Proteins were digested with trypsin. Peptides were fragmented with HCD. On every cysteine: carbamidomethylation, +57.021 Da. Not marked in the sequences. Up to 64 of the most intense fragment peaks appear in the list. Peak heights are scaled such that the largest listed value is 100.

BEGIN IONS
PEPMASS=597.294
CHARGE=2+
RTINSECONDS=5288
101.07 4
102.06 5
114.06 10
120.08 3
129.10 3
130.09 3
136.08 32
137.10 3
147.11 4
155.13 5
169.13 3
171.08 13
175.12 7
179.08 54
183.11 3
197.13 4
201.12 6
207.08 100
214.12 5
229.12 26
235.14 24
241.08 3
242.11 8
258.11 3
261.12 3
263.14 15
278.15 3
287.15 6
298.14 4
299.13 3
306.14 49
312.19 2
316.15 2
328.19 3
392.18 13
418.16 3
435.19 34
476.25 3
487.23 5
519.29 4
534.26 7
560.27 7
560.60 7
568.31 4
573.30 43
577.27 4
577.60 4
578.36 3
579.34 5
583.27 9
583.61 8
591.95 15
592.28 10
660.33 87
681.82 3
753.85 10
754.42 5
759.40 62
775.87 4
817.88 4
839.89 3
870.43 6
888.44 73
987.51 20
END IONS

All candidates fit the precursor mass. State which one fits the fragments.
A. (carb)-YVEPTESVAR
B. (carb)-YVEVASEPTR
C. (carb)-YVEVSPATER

Option: C; peptide: (carb)-YVEVSPATER. Series b and y, matched ions: 7 for A, 9 for B and 12 for C.

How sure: 99%
Peak annotations: 175.12: y_1; 476.25: y_4; 573.30: y_5; 287.15: y_5²⁺; 660.33: y_6; 759.40: y_7; 888.44: y_8; 987.51: y_9; 207.08: b_1; 306.14: b_2; 435.19: b_3; 534.26: b_4; 870.43: y_8-H2O; 179.08: a_1; 278.15: a_2; 201.12: int(VE-CO); 229.12: int(VE); 298.14: int(EVS-H2O); 316.15: int(EVS); 328.19: int(VEV); 102.06: Imm-E; 136.08: Imm-Y